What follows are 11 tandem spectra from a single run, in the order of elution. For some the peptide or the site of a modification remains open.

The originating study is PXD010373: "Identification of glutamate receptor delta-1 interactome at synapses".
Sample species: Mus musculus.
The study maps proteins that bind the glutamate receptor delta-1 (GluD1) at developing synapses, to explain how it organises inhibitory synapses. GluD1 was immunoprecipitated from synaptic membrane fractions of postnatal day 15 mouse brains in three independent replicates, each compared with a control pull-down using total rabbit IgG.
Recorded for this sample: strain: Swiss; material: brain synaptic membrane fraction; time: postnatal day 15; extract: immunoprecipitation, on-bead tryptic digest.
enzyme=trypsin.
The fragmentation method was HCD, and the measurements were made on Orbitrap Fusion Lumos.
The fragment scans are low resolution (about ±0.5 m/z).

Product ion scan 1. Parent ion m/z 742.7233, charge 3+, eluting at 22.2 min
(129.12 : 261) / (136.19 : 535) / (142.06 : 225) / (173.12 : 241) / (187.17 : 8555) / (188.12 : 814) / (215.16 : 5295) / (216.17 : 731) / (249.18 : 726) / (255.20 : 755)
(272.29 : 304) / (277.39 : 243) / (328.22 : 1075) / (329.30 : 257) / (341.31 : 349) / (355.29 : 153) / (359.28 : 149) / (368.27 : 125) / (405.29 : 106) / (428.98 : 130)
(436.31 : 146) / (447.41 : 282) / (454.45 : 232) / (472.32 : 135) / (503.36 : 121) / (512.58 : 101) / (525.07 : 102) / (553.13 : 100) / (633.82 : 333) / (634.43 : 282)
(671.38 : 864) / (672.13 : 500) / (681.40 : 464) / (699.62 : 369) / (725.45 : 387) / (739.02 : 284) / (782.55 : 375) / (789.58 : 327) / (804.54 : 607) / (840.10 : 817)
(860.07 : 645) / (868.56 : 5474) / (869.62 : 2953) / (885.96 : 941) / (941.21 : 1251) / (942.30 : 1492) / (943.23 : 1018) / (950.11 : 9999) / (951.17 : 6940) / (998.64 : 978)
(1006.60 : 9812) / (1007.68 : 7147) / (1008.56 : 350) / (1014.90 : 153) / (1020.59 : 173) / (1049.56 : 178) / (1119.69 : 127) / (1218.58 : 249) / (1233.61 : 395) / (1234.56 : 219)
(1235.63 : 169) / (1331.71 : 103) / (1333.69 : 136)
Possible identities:
1) ALSSESFERLPVFNKSAWR picked at isotope +2 - less likely
Observed mass: 2225.148 Da (M+2 peak)
Fragment ions:
- b3+, 272.29
- b4-H2O+, 341.31
- b14++, 789.58
- y14-H2O++, 860.07
- y14++, 868.56

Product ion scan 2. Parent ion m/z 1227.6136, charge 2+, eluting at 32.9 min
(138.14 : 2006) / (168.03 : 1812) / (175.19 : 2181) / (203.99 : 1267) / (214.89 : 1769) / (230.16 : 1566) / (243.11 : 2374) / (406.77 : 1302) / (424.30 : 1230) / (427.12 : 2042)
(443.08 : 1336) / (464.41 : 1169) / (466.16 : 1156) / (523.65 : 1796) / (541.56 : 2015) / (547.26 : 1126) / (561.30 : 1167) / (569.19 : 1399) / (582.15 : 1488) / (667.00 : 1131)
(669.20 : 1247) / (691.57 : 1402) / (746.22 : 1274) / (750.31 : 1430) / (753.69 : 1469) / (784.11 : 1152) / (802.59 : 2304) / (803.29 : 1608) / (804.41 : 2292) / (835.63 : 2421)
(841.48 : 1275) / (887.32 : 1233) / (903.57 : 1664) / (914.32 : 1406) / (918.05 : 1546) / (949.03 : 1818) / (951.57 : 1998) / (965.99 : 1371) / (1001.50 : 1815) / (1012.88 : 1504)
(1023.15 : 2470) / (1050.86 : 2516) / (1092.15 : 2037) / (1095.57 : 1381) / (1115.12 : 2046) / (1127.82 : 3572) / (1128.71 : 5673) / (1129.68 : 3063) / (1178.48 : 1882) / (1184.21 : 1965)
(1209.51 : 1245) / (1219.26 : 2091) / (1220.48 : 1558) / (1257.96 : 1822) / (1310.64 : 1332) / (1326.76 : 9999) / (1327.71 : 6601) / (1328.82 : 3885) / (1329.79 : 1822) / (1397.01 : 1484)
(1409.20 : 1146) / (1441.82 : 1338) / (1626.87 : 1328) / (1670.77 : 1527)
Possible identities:
1) VVNQGTGKDLDPN(deam)NVVIEQEER - about even
2) VVNQGTGKDLDPNN(deam)VVIEQEER - less likely
The doubt is over which residue is modified.
Observed mass: 2453.213 Da
Fragment ions (best match):
- y1+, 175.19
- b4-NH3+, 424.30
- y4+, 561.30
- b6-NH3+, 582.15
- y6+, 803.29
- y8+, 1001.50
- b11+, 1127.82
- y20++, 1128.71
- y21++, 1178.48
- y11-NH3+, 1310.64
- y11+, 1327.71
- y11+ isotope, 1328.82
- y14+, 1670.77

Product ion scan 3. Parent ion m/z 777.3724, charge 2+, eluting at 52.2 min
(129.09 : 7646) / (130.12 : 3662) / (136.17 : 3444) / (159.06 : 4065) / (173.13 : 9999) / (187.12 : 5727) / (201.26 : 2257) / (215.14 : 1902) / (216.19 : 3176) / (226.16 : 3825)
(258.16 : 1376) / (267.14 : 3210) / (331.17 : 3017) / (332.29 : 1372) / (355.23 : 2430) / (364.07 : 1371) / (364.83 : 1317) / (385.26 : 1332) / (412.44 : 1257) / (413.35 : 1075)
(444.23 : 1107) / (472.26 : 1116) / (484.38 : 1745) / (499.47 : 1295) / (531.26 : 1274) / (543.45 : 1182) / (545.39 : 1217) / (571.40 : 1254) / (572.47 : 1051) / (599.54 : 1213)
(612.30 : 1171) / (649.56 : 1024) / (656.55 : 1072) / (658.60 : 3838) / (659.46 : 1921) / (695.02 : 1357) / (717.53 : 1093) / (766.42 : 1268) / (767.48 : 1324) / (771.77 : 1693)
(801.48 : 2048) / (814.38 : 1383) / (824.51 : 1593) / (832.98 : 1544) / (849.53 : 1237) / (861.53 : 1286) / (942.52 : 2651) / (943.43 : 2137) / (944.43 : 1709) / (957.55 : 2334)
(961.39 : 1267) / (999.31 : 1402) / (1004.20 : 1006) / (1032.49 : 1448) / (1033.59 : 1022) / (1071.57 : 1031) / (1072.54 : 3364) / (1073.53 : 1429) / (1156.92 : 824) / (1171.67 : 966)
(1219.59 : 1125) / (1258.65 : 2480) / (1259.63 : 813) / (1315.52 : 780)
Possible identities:
1) MYSVDGVSDDVPIR picked at isotope +1 - highly likely
Mods: none
Share of listed intensity explained: 19%
Observed mass: 1552.730 Da (M+1 peak)
Fragment ions:
- immonium Y, 136.17
- a2+, 267.14
- y3+, 385.26
- y4+, 484.38
- y5+, 599.54
- y7+, 801.48
- y9+, 957.55
- y10+, 1072.54
- y10+ isotope, 1073.53
- y11+, 1171.67
- y12+, 1258.65
- y12+ isotope, 1259.63

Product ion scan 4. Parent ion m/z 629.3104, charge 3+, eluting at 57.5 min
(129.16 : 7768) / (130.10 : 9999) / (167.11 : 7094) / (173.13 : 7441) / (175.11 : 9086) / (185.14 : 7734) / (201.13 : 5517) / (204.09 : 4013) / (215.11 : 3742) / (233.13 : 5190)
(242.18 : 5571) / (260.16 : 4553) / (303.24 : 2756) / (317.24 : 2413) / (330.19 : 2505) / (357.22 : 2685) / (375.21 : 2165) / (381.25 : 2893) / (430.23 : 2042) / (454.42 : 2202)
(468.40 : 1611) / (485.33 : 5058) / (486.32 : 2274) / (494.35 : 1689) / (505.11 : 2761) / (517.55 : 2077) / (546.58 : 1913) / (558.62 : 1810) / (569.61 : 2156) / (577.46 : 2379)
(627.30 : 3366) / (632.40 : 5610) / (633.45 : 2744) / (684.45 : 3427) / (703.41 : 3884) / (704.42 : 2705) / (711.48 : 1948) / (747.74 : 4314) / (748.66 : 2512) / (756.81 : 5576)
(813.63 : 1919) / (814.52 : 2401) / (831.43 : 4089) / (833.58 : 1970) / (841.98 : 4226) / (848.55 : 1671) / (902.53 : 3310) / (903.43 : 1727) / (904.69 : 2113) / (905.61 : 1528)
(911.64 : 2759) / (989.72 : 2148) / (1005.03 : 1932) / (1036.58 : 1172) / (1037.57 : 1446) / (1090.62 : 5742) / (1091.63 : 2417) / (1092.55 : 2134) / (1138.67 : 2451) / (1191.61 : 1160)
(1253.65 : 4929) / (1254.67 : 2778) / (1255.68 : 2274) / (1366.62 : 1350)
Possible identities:
1) TTGMGAIYGMAQATIDRK picked at isotope +1 - less likely
Observed mass: 1884.909 Da (M+1 peak)
Fragment ions:
- y1-H2O+, 129.16
- y1-NH3+, 130.10
- a2+, 175.11
- b2-H2O+, 185.14
- b3-H2O+, 242.18
- b3+, 260.16
- y2+, 303.24
- b5-H2O+, 430.23
- y9++, 517.55
- y11++ or b13++, 627.30
- y5+, 632.40
- y5+ isotope, 633.45
- y6+, 703.41
- y14++, 747.74
- y15++, 813.63
- y7-NH3+, 814.52
- y7+, 831.43
- y16++, 841.98
- y8+, 902.53
- y8+ isotope, 903.43
- y10+, 1090.62
- y10+ isotope, 1091.63
- y11+, 1253.65
- y11+ isotope, 1254.67
- y12+, 1366.62

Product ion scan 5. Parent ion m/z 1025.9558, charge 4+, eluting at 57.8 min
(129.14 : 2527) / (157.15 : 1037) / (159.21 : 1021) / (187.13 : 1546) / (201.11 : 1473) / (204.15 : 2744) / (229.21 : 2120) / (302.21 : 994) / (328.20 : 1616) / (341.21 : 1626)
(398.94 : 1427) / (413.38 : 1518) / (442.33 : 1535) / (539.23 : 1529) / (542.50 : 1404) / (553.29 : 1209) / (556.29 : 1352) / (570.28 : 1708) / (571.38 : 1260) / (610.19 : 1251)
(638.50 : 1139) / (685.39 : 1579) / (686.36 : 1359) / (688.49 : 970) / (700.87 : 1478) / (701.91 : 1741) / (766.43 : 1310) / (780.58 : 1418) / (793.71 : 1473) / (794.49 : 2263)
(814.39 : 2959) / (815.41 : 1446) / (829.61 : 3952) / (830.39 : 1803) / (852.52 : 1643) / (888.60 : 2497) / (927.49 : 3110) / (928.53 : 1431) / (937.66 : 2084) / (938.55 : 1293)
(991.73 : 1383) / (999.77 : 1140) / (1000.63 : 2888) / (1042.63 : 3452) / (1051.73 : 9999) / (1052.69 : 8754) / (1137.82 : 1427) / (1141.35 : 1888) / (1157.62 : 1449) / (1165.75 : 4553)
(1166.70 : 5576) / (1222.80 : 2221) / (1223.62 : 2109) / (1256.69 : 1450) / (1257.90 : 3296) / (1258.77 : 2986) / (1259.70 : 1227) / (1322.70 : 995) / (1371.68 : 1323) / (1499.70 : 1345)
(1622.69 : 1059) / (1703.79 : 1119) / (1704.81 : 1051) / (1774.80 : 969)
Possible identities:
1) VGAKGPQQDSDSDDGEALGGNPMVAGFQDDVDIEDQTHGK picked at isotope +1 - more likely than not
2) VGAKGPQQDSDSDDGEALGGN(deam)PMVAGFQDDVDIEDQTHGK - less likely
Observed mass: 4099.794 Da (M+1 peak)
Fragment ions (best match):
- a2+ or y1-H2O+, 129.14
- b2+, 157.15
- y2-NH3+, 187.13
- y2+, 204.15
- a4+, 328.20
- y3+, 341.21
- b5+, 413.38
- y4+, 442.33
- b11++, 542.50
- y5-NH3+, 553.29
- y5+, 570.28
- b7+, 638.50
- y6+, 685.39
- b14++, 700.87
- b8+, 766.43
- y7+, 814.39
- y7+ isotope, 815.41
- b17++, 829.61
- y15++, 852.52
- y8+, 927.49
- y8+ isotope, 928.53
- y17++, 937.66
- y9+, 1042.63
- y19++, 1051.73
- y22++, 1165.75
- y11+, 1256.69
- y24++, 1257.90
- y12+, 1371.68
- y13+, 1499.70
- y15+, 1703.79
- y15+ isotope, 1704.81
- y16+, 1774.80

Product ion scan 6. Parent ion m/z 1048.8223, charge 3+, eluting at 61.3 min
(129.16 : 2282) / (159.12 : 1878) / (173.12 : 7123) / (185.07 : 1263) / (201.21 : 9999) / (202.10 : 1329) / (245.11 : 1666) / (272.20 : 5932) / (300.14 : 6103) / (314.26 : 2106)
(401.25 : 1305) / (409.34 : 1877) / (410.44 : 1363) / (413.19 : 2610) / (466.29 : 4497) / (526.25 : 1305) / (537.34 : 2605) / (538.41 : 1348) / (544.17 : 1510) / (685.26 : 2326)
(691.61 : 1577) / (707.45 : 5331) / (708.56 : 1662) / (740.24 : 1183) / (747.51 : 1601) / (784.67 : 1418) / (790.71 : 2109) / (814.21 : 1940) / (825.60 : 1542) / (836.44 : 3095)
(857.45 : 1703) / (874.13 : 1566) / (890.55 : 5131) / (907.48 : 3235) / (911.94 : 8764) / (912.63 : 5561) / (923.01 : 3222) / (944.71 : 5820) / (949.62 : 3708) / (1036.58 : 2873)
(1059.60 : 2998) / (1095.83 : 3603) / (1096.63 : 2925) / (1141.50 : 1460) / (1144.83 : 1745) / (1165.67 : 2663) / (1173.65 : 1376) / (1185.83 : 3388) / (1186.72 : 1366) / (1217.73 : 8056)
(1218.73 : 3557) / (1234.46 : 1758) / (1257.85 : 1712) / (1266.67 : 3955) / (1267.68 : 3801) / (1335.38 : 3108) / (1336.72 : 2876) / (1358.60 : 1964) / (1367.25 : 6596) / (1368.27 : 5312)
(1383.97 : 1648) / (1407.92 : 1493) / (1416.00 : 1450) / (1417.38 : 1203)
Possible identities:
1) SLLPSDPM(ox)PSKNIS(ph)LSSEEEAEGLAGHPR - less likely
2) SLLPSDPM(ox)PSKNISLS(ph)SEEEAEGLAGHPR - less likely
3) SLLPSDPM(ox)PSKNISLSS(ph)EEEAEGLAGHPR - less likely
4) SLLPSDPM(ox)PS(ph)KNISLSSEEEAEGLAGHPR - less likely
The doubt is over which residue is modified.
Observed mass: 3143.445 Da
Fragment ions (best match):
- a2+, 173.12
- b2+, 201.21
- y2+, 272.20
- b3+, 314.26
- y3+, 409.34
- y4+, 466.29
- y5+, 537.34
- y13++, 691.61
- y7+, 707.45
- y7+ isotope, 708.56
- y8+, 836.44
- b8+, 857.45
- y9+, 907.48
- y26+++, 944.71
- y10+, 1036.58
- y20++ or y21-H3PO4++, 1095.83
- y21++, 1144.83
- y11+, 1165.67
- y23-H3PO4++ or y22++, 1217.73
- y23-H2O++, 1257.85
- y23++, 1266.67
- y25-H2O++, 1358.60
- y26++, 1416.00

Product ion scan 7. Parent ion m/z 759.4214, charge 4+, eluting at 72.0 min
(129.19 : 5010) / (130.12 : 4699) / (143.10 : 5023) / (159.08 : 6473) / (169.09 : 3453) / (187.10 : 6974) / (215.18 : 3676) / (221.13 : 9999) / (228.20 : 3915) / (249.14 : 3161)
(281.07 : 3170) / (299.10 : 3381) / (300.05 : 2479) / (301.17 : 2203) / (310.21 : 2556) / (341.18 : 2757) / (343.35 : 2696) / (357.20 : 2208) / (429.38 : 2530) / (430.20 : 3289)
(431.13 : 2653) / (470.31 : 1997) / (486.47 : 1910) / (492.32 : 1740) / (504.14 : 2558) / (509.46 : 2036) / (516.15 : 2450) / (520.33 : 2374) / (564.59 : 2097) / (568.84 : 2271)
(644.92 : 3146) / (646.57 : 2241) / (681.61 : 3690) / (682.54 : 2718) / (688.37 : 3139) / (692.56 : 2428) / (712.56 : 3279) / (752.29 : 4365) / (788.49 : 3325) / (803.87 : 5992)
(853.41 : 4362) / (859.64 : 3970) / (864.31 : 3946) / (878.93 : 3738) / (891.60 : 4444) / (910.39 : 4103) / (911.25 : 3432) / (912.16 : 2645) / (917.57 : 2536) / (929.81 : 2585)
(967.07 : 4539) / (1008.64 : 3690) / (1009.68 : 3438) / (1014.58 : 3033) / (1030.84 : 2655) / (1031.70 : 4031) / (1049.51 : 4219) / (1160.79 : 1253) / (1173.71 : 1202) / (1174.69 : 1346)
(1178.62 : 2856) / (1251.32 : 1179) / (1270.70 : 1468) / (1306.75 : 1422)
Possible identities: not identified
Observed mass: 3033.656 Da

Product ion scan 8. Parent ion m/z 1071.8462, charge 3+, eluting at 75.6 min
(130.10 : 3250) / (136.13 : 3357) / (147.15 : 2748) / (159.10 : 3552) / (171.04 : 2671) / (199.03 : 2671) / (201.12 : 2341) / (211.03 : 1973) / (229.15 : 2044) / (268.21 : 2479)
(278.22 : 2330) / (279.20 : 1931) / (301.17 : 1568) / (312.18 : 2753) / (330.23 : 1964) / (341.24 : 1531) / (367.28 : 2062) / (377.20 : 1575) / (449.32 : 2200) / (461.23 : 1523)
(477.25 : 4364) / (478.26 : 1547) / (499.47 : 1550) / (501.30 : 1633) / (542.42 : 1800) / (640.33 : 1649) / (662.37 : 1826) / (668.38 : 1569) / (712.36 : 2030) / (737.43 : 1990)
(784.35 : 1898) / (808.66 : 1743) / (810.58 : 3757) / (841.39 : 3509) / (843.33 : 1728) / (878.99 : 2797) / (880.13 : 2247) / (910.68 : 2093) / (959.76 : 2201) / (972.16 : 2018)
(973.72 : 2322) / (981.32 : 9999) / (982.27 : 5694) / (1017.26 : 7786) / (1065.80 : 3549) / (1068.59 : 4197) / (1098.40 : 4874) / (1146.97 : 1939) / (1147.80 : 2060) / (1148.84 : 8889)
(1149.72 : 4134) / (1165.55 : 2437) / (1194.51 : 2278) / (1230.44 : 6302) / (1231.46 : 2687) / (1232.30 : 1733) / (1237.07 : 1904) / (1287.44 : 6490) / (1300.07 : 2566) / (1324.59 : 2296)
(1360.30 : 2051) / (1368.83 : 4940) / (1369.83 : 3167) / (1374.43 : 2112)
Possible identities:
1) TPMFYNYTYAPEDTEVLRPYSNVSNLK picked at isotope +1 - about even
2) TPMFYNYTYAPEDTEVLRPYSN(deam)VSNLK - less likely
A deamidated peptide is hard to tell from a heavier isotope of the unmodified one.
Observed mass: 3212.517 Da (M+1 peak)
Fragment ions (best match):
- immonium Y, 136.13
- y1+, 147.15
- a2+, 171.04
- b2+, 199.03
- b3-H2O+, 312.18
- b3+, 330.23
- a4+, 449.32
- y4+, 461.23
- b4+, 477.25
- b4+ isotope, 478.26
- y5-H2O+, 542.42
- b5+, 640.33
- y14++, 810.58
- y17-H2O++, 972.16
- y17++, 981.32
- precursor-H2O+++, 1065.80
- y19++, 1098.40
- y20++, 1148.84
- y21++, 1230.44
- y22++, 1287.44
- y23++, 1368.83

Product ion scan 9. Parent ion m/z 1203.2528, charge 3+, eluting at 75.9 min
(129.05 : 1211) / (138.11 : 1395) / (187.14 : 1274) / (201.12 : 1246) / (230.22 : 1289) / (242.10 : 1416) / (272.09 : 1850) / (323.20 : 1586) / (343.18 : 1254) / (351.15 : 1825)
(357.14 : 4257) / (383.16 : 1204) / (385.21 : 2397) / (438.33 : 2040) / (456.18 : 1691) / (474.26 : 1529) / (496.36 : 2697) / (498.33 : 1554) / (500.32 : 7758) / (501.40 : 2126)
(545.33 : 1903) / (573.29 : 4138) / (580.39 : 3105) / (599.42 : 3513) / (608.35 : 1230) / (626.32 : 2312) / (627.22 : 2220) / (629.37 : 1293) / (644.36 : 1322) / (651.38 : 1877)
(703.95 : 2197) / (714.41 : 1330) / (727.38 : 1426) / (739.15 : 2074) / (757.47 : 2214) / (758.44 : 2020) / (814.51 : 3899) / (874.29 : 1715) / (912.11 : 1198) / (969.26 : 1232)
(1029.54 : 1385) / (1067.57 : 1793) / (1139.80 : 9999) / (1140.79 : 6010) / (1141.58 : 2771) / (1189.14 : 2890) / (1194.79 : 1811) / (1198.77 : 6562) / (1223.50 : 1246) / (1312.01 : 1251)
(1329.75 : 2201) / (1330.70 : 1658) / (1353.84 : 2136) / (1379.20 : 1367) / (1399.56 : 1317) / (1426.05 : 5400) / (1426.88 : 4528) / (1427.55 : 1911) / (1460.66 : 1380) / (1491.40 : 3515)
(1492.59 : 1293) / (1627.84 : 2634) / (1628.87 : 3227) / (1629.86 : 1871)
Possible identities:
1) IQDVGLMPMGGMVPGPVSAAAPASEAAEEEDVPKQK picked at isotope +1 - highly likely
Mods: none
Share of listed intensity explained: 49%
Observed mass: 3606.737 Da (M+1 peak)
Fragment ions:
- y1-H2O+, 129.05
- y2++, 138.11
- b2+, 242.10
- b3+, 357.14
- y3-H2O+, 385.21
- b4-H2O+, 438.33
- b4+, 456.18
- b5-NH3+, 496.36
- y4+, 500.32
- y4+ isotope, 501.40
- y5+, 599.42
- b6-H2O+, 608.35
- b6+, 626.32
- y6+, 714.41
- b7+, 757.47
- y15++, 814.51
- y18-H2O++, 912.11
- y23++, 1139.80
- y24++, 1189.14
- y27++, 1312.01
- b13+, 1329.75
- b13+ isotope, 1330.70
- y29++, 1426.05
- y30++, 1491.40
- y15+, 1627.84
- y15+ isotope, 1628.87

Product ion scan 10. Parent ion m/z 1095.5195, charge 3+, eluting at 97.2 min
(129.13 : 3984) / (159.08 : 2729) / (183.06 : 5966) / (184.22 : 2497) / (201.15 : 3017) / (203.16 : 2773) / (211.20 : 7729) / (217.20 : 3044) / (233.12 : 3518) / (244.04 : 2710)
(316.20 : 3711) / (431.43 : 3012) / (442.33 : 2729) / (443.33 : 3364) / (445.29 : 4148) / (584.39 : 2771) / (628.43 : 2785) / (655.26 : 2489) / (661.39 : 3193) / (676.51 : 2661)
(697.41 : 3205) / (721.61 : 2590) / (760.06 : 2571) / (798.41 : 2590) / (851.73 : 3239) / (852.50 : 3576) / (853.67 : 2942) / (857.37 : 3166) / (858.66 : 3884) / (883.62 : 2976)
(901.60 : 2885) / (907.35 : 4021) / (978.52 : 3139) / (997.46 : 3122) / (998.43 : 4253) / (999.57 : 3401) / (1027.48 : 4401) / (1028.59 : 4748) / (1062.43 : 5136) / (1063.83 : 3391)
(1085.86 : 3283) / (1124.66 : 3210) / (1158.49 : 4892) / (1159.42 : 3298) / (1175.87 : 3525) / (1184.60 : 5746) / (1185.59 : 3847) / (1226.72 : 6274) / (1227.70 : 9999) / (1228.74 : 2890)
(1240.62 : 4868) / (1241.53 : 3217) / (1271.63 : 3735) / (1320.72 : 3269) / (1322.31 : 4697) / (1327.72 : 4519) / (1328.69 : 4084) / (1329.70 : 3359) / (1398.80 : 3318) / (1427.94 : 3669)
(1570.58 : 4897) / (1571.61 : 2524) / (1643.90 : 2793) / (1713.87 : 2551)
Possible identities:
1) AFSDAHVEAVMILGEPFAASGPYDFGAGETAR picked at isotope +1 - highly likely
Mods: none
Share of listed intensity explained: 23%
Observed mass: 3283.537 Da (M+1 peak)
Fragment ions:
- b2-H2O+, 201.15
- y7+, 661.39
- b14++, 721.61
- b8+ or y17++, 857.37
- b10+, 1027.48
- y21++, 1063.83
- b11+, 1158.49
- b11+ isotope, 1159.42
- y12+, 1240.62
- y12+ isotope, 1241.53
- b12+, 1271.63
- y13+, 1327.72
- y13+ isotope, 1328.69
- y14+, 1398.80
- y17+, 1713.87

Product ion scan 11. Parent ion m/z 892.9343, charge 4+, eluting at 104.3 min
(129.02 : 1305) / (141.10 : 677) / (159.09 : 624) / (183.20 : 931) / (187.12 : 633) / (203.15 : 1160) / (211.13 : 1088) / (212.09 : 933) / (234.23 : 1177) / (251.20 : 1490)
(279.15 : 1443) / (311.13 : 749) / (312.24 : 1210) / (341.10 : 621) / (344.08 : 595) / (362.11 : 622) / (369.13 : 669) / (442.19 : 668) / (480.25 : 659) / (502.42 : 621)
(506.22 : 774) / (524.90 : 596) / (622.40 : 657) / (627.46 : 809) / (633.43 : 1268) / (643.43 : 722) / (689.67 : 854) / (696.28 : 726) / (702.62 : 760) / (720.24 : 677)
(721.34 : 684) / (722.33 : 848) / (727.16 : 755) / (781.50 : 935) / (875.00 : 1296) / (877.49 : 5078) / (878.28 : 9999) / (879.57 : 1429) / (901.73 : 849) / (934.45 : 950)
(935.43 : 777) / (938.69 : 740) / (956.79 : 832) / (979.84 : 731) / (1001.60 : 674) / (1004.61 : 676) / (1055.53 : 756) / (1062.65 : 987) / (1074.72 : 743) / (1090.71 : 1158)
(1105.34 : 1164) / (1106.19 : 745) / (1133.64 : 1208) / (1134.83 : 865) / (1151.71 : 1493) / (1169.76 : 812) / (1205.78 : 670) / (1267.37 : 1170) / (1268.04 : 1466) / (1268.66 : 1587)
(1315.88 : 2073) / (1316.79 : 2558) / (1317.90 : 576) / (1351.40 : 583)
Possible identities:
1) FMVQTIFAPPNISDMEAVWKEAKPDELMDSK picked at isotope +1 - less likely
2) FMVQTIFAPPN(deam)ISDMEAVWKEAKPDELMDSK - less likely
A deamidated peptide is hard to tell from a heavier isotope of the unmodified one.
Observed mass: 3567.708 Da (M+1 peak)
Fragment ions (best match):
- immonium W, 159.09
- y2+, 234.23
- a2+, 251.20
- b2+, 279.15
- y4+, 480.25
- b4+, 506.22
- y6+, 722.33
- b14++, 781.50
- y23+++, 877.49
- y8+, 934.45
- y9+, 1062.65
- y19++, 1105.34
- y10+, 1133.64
- y10+ isotope, 1134.83
- y22++, 1267.37
- y23++, 1315.88
- y24++, 1351.40